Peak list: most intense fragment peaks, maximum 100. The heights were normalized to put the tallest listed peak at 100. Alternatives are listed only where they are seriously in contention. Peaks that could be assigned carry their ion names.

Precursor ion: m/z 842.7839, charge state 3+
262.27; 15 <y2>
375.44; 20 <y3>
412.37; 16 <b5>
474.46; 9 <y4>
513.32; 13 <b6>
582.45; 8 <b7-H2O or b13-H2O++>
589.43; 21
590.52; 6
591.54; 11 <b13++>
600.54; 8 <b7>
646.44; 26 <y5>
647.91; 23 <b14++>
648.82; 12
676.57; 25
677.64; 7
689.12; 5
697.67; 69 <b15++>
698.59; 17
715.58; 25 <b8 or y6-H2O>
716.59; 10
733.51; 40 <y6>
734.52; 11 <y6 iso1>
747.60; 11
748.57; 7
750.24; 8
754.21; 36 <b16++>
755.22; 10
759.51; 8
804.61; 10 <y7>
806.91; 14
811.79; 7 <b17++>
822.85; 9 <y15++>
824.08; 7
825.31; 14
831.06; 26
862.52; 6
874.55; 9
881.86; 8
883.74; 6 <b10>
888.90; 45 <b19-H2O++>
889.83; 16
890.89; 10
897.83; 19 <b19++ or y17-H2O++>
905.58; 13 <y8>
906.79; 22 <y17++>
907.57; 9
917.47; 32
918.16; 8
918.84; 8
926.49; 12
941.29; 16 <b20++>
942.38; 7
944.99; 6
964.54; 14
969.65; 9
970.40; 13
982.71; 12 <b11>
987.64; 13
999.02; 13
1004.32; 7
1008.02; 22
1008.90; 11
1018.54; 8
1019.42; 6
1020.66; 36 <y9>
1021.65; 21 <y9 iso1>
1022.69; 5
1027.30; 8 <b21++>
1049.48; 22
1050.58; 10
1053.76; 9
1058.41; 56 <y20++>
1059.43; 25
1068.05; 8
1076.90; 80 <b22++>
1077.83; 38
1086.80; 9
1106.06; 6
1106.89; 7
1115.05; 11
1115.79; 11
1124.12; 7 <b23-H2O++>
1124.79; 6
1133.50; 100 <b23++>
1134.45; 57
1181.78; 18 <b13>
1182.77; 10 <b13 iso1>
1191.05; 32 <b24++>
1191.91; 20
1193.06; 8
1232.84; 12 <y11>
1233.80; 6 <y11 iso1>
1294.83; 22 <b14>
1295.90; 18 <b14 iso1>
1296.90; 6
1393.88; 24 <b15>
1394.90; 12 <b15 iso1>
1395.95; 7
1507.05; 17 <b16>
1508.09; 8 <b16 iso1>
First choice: GVAALTSDPAVQAIVLDTASD(cam)VLDK
ID confidence: likely
Observed mass: 2525.330 Da

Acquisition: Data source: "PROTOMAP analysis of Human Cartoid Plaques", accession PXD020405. This sample is of Homo sapiens origin. Recorded for this sample: material: carotid atherosclerotic plaque tissue; clinical group: carotid atherosclerosis; method: SDS-PAGE in-gel tryptic digest, label-free LC-MS/MS; fraction: gel band 1. Proteins were subjected to digestion with trypsin. Fragmentation mode: CID. Fragment masses are of low resolution, good to about 0.5 m/z.